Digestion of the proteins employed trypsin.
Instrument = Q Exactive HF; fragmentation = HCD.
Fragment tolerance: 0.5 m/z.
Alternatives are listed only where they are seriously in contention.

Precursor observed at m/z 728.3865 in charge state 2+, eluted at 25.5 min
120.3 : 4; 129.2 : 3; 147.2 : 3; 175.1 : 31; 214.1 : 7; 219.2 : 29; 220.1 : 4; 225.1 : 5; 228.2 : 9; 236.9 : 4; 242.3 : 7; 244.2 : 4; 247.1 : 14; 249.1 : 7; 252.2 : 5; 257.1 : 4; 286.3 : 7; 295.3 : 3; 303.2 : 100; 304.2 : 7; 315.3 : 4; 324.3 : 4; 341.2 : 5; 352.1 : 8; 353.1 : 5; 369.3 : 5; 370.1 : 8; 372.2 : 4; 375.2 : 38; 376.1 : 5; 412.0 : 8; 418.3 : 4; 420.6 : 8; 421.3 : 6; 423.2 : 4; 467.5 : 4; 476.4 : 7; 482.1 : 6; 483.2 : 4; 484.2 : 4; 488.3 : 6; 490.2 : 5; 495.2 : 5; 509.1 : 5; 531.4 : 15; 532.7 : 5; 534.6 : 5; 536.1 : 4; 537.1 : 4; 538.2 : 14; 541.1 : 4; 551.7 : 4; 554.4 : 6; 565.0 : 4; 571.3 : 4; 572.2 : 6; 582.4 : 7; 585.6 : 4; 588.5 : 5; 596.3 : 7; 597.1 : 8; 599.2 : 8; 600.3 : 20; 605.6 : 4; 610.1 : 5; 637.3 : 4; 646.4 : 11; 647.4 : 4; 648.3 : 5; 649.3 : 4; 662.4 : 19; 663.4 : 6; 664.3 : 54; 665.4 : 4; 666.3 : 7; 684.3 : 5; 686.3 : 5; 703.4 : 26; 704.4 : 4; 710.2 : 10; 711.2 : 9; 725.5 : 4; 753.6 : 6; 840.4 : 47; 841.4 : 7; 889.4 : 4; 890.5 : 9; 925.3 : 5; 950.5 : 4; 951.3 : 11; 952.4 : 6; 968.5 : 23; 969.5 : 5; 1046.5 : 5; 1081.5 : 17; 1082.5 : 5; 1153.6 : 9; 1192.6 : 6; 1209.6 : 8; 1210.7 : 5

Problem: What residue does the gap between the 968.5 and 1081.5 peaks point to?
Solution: They sit 113.0 apart, and that matches leucine or isoleucine (L/I) (residue mass 113.1).

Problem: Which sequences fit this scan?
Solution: {"FVQLQHGDIDKR": 0.99}

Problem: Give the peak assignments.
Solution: 175.1 = y1 | 219.2 = a2 | 247.1 = b2 | 286.3 = y2-NH3 | 303.2 = y2 | 375.2 = b3 | 376.1 = b3 iso1 | 418.3 = y3 | 420.6 = y7^2+ | 488.3 = b4 | 531.4 = y4 | 599.2 = b5-NH3 | 646.4 = y5 | 647.4 = y5 iso1 | 703.4 = y6 | 704.4 = y6 iso1 | 840.4 = y7 | 841.4 = y7 iso1 | 950.5 = y8-H2O | 968.5 = y8 | 969.5 = y8 iso1 | 1081.5 = y9 | 1082.5 = y9 iso1 | 1153.6 = b10 | 1192.6 = y10-NH3 | 1209.6 = y10 | 1210.7 = y10 iso1

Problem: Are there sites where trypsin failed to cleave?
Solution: 1, on the C-terminal side of K11.